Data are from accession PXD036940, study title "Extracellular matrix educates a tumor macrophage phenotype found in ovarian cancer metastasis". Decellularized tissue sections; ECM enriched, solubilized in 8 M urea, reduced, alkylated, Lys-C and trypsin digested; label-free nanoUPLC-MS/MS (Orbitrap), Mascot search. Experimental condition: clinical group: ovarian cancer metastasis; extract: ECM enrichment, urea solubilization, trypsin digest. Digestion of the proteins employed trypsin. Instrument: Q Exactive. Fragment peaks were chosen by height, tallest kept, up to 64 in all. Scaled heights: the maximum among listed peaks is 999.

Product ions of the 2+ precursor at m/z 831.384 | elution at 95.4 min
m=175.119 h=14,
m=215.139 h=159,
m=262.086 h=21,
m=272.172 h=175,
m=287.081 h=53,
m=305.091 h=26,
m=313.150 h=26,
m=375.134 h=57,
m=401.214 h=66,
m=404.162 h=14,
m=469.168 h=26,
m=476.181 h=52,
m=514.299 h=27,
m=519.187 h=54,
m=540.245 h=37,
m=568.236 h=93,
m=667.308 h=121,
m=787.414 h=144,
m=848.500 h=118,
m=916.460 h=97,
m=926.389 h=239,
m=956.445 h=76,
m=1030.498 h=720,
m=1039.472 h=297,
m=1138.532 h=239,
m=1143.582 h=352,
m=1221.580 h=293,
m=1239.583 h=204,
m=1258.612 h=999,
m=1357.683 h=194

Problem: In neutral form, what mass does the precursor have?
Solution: Take the m/z, subtract 1.00728, multiply what remains by 2, and you get 1660.753 Da.

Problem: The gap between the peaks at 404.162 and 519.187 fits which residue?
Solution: A gap of 115.025 fits aspartate (D), residue mass 115.027.

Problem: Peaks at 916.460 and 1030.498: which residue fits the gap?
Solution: The spacing comes out at 114.038. That corresponds to asparagine (N), residue mass 114.043.

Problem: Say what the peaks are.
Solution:
y1	175.119
y2	272.172
b2-H2O	287.081
b2	305.091
int(C[+57.0215]VD)	375.134
y3	401.214
b3	404.162
y4	514.299
b4	519.187
y6	787.414
y7	916.460
y8	1030.498
y9	1143.582
y10	1258.612
y11	1357.683

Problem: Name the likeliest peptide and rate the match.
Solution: [+43.0058]-TC[+57.0215]VDINEC[+57.0215]LLEPR - 85%

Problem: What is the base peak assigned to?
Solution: m/z 1258.612: y10, the last 10 residues (DINECLLEPR), charge 1+.

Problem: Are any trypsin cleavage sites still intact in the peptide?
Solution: No site was missed.

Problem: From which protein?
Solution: Fibrillin-1 (FBN1, P35555), residues 1970 to 1982.

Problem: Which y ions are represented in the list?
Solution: y1, y2, y3, y4, y6, y7, y8, y9, y10 and y11.